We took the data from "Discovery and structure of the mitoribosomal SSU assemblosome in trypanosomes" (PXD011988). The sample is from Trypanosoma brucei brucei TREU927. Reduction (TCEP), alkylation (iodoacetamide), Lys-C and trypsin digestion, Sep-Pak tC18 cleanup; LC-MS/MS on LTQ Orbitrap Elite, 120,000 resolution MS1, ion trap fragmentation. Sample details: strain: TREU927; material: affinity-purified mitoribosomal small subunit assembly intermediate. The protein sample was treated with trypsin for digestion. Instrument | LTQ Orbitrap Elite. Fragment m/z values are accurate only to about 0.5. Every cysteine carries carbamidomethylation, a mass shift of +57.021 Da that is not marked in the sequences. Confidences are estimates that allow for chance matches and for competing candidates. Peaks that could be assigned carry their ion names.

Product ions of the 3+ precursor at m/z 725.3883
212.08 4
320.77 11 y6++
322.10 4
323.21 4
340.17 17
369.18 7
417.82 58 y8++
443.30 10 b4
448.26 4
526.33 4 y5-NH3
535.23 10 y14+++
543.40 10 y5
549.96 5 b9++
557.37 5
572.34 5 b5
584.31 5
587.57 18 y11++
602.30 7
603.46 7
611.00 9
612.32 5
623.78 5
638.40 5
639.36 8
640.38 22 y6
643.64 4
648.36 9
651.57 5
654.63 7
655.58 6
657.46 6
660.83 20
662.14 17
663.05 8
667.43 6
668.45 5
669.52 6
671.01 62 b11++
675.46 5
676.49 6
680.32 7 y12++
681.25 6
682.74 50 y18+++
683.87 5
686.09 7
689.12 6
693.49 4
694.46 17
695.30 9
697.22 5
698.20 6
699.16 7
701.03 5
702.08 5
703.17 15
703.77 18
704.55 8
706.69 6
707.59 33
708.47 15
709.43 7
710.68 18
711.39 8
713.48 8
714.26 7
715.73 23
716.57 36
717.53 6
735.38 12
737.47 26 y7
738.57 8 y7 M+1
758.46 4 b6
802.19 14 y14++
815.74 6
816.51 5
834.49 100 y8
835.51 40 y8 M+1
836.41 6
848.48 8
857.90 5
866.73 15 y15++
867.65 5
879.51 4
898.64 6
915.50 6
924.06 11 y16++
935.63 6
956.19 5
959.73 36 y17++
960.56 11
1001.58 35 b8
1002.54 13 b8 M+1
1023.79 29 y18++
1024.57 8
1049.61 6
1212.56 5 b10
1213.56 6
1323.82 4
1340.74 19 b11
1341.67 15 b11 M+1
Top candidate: KKADEWGWPNKPPPPTGLR
P(correct): 99%
Mods: none
Elemental formula: C101H152N28O26
Calculated mass: 2173.1433 Da
Mass error: -0.1 ppm
Intensity explained: 51%
Bond coverage: 14 of 18
Source protein: Large ribosomal subunit protein uL23m (Tb11.03.0260, Q387G3)
Neutral mass: 2173.143 Da
Stretches of unproven order: P15-R19